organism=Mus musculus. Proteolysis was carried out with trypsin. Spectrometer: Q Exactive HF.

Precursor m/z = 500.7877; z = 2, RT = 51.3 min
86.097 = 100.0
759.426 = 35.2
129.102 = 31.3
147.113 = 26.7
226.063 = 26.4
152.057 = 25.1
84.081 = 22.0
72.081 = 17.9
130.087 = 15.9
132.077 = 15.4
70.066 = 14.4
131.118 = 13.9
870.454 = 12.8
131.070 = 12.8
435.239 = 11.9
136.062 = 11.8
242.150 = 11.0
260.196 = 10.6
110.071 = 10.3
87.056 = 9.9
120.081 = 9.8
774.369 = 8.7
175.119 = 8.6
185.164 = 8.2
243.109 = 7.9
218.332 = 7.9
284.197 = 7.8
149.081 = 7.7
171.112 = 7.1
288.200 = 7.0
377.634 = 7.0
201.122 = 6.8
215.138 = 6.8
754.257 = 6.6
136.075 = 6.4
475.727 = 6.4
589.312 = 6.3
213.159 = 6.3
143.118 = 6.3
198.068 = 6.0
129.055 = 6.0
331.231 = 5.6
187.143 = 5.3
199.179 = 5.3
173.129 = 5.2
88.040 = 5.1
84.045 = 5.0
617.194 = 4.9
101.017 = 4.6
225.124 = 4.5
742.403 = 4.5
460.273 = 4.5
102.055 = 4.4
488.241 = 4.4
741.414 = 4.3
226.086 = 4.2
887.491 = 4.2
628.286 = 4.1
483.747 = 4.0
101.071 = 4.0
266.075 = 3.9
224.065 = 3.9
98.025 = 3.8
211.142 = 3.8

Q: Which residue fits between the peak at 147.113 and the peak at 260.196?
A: The residue mass of leucine or isoleucine (L/I) is 113.084, which matches the gap of 113.083.

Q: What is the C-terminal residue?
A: Lysine [K].

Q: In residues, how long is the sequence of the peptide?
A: The peptide is 8 residues long.

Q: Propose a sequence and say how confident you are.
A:
#1 IQQEEILK, almost certain

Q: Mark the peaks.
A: imm E-18 (84.045) | imm K-17 (84.081) | imm L/I (86.097) | imm Q (101.071) | imm E (102.055) | y_1-18 (129.102) | y_1-17 (130.087) | y_1 (147.113) | b_2-17 (225.124) | b_2 (242.150) | y_2 (260.196) | y_7-18(2+) (435.239) | y_6-18 (741.414) | y_6-17 (742.403) | y_6 (759.426) | y_7-17 (870.454) | y_7 (887.491)

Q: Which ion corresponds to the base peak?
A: Assignment for m/z 86.097: imm L/I, i.e. the immonium ion of leucine or isoleucine.

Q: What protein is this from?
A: Septin-14 (Septin14, Q9DA97), residues 382 to 389.